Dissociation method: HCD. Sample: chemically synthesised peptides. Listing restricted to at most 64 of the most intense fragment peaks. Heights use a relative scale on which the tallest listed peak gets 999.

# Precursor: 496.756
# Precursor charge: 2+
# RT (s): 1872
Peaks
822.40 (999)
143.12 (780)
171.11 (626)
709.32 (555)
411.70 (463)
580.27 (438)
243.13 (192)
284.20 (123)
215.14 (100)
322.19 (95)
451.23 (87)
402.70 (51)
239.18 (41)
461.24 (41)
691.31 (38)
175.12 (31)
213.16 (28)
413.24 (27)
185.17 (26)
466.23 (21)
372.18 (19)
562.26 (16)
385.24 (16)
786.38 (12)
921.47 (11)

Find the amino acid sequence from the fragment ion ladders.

The precursor at m/z 496.756, charge 2+, has a neutral mass of 991.497 Da.

From the C-terminus, the y series, with water plus one proton (19.018) as its origin:
y1 175.12: +156.10 = R
y2 322.19: +147.07 = F
y3 451.23: +129.04 = E
y4 580.27: +129.04 = E
y5 709.32: +129.05 = E
y6 822.40: +113.08 = L/I
y7 921.47: +99.07 = V
Between the last y ion and the whole peptide (MH+): 71.03 = A

Reading the b ions from the N-terminus, with a proton (1.007) as the start:
b2 171.11: +170.10 = maybe A + V, or G + L/I; order not shown
b3 284.20: +113.09 = L/I
b4 413.24: +129.04 = E

Match = AVLEEEFR, mass (calc.) = 991.497 Da. Caveat: nothing in these steps tells L from I.

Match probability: 0.99
Fragment assignments: {"175.12": "y1", "322.19": "y2", "451.23": "y3", "580.27": "y4", "709.32": "y5", "822.40": "y6", "411.70": "y6^2", "921.47": "y7", "461.24": "y7^2", "171.11": "b2", "284.20": "b3", "413.24": "b4", "562.26": "y4-H2O", "691.31": "y5-H2O", "402.70": "y6-H2O^2", "143.12": "a2", "385.24": "a4", "185.17": "int(VL-CO)", "213.16": "int(VL)", "215.14": "int(LE-CO)", "243.13": "int(LE)", "372.18": "int(LEE)"}